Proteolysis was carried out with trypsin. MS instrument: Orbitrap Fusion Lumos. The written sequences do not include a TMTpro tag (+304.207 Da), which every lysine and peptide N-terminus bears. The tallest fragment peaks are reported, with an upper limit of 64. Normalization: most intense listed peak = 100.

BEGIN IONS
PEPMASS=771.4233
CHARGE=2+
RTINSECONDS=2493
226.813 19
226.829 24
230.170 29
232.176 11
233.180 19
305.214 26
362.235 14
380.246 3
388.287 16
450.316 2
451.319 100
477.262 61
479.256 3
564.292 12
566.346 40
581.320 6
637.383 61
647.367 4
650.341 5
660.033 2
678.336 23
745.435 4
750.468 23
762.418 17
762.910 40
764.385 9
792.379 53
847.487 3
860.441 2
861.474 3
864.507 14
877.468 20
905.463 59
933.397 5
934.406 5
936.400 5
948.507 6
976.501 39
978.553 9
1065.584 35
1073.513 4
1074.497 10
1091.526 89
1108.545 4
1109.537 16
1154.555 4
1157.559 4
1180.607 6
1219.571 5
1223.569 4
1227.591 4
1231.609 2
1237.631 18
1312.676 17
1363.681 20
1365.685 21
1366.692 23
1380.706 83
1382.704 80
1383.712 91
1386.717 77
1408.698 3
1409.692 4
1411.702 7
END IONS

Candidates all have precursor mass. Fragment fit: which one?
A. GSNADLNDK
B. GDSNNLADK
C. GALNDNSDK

B, namely GDSNNLADK.

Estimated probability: 0.99
Interpreted peaks: 451.319 [y1], 566.346 [y2], 637.383 [y3], 750.468 [y4], 864.507 [y5], 978.553 [y6], 1065.584 [y7], 1180.607 [y8], 362.235 [b1], 477.262 [b2], 564.292 [b3], 678.336 [b4], 792.379 [b5], 905.463 [b6], 976.501 [b7], 1091.526 [b8], 847.487 [y5-NH3], 1073.513 [b8-H2O], 1074.497 [b8-NH3], 650.341 [a4], 764.385 [a5], 877.468 [a6], 948.507 [a7], 762.418 [prec-H2O^2+], 762.910 [prec-NH3^2+], 305.214 [cleaved tag]